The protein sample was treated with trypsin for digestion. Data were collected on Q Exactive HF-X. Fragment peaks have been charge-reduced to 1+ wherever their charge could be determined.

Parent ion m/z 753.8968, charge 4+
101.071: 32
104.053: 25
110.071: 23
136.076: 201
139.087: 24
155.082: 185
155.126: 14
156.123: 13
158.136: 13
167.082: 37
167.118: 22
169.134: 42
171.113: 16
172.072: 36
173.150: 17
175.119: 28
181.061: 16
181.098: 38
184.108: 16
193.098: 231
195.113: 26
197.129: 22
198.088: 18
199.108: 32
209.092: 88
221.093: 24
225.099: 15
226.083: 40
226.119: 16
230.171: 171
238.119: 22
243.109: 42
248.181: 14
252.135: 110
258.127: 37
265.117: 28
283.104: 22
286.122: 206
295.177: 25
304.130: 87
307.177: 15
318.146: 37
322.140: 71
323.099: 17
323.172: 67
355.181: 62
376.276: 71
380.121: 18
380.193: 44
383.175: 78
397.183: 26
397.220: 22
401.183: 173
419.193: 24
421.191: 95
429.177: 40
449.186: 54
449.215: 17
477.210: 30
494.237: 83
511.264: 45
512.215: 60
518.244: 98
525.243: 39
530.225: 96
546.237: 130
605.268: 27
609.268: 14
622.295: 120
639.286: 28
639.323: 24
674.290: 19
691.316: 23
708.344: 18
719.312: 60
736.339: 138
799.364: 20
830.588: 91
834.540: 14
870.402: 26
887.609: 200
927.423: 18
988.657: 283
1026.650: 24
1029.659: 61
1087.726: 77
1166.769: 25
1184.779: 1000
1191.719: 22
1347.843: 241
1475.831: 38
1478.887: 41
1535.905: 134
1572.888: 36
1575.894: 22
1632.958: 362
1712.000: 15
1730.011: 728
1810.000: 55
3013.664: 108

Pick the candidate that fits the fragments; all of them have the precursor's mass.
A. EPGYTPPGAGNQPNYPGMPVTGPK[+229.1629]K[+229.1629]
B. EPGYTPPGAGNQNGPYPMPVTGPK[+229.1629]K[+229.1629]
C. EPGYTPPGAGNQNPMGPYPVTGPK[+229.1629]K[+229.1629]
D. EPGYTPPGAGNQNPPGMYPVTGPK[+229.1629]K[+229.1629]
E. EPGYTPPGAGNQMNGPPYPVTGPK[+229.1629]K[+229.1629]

D. The matched b and y ions number 10 for A, 10 for B, 12 for C, 14 for D and 10 for E.

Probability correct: 0.99
Fragment matches: {"376.276": "y1", "830.588": "y3", "887.609": "y4", "988.657": "y5", "1087.726": "y6", "1184.779": "y7", "1347.843": "y8", "1478.887": "y9", "1535.905": "y10", "1632.958": "y11", "1730.011": "y12", "799.364": "b8", "870.402": "b9", "927.423": "b10", "1166.769": "y7-H2O", "1712.000": "y12-H2O", "209.092": "b2-H2O", "429.177": "b4-H2O", "530.225": "b5-H2O", "199.108": "a2", "155.082": "int(PG)", "167.118": "int(PP-CO)", "169.134": "int(PV-CO)", "172.072": "int(GN)", "193.098": "int(GY-CO)", "195.113": "int(PP)", "197.129": "int(PV)", "221.093": "int(GY)", "226.119": "int(PGA)", "243.109": "int(NQ)", "252.135": "int(PPG)", "265.117": "int(YT)", "286.122": "int(PGM)", "304.130": "int(GYT-H2O)", "318.146": "int(PGY)", "322.140": "int(GYT)", "323.172": "int(PPGA)", "380.193": "int(PPGAG)", "383.175": "int(PPGM)", "397.183": "int(PGAGN)", "419.193": "int(PGYT)", "449.186": "int(PGMY)", "494.237": "int(PPGAGN)", "525.243": "int(PGAGNQ)", "546.237": "int(PPGMY)", "101.071": "immonium Q", "104.053": "immonium M", "136.076": "immonium Y", "230.171": "tag ion"}